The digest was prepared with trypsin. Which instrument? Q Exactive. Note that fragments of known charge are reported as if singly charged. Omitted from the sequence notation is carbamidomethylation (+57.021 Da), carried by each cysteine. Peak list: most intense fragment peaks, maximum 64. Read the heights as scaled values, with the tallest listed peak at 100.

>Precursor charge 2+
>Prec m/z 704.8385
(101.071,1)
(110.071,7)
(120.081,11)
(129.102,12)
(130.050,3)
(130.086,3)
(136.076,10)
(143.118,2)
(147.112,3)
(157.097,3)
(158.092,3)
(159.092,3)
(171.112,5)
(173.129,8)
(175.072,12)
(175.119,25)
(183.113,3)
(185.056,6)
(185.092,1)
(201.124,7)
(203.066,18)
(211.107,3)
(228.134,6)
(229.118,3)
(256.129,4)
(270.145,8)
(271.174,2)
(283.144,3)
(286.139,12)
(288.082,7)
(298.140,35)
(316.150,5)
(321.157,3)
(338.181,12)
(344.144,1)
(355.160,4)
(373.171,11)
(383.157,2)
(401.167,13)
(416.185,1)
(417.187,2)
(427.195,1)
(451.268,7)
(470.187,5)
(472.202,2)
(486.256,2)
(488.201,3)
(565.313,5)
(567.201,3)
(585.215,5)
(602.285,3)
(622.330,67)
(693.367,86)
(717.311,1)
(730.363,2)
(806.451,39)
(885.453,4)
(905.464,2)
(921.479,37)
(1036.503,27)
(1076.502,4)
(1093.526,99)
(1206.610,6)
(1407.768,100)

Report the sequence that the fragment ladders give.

Since the precursor at m/z 704.8385 has charge 2+, its neutral mass is 1407.662 Da.

y ladder from the C-terminus, baseline water + proton = 19.018:
y1 175.119: +156.101 = R
y2 338.181: +163.062 = Y
y3 451.268: +113.087 = L/I
y4 565.313: +114.045 = N
y5 622.330: +57.017 = G
y6 693.367: +71.037 = A
y7 806.451: +113.084 = L/I
y8 921.479: +115.028 = D
y9 1036.503: +115.024 = D
y10 1093.526: +57.023 = G
y11 1206.610: +113.084 = L/I
MH+ exceeds the last y ion by 202.06, corresponding to a gap, perhaps A + M, or D + S

b ions: N-terminus first, starting mass one proton (1.007):
b2 203.066: +202.059 = a gap, perhaps A + M, or D + S
b3 316.150: +113.084 = L/I
b4 373.171: +57.021 = G
b5 488.201: +115.030 = D

Combined: [202.059]LGDDLAGNLYR. These steps give only the mass of each gap. Mass does not tell L from I, so L stands for either.

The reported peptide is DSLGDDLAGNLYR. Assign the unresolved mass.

202.059: DS, 202.059 by calculation
Peptide mass: 1407.663 Da (calculated).

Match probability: 0.99
Fragment annotation: 175.119 y1 +R; 338.181 y2 +Y; 451.268 y3 +L; 565.313 y4 +N; 622.330 y5 +G; 693.367 y6 +A; 806.451 y7 +L; 921.479 y8 +D; 1036.503 y9 +D; 1093.526 y10 +G; 1206.610 y11 +L; 203.066 b2 +DS; 316.150 b3 +L; 373.171 b4 +G; 488.201 b5 +D; 158.092 y1-NH3; 321.157 y2-NH3; 1076.502 y10-NH3; 185.056 b2-H2O; 298.140 b3-H2O; 355.160 b4-H2O; 470.187 b5-H2O; 585.215 b6-H2O; 175.072 a2; 143.118 int LG-CO; 171.112 int LG; 173.129 int SL-CO; 183.113 int SL-H2O; 201.124 int SL; 228.134 int NL; 229.118 int DL; 286.139 int LGD; 288.082 int GDD; 344.144 int DDL; 401.167 int LGDD; 136.076 immonium Y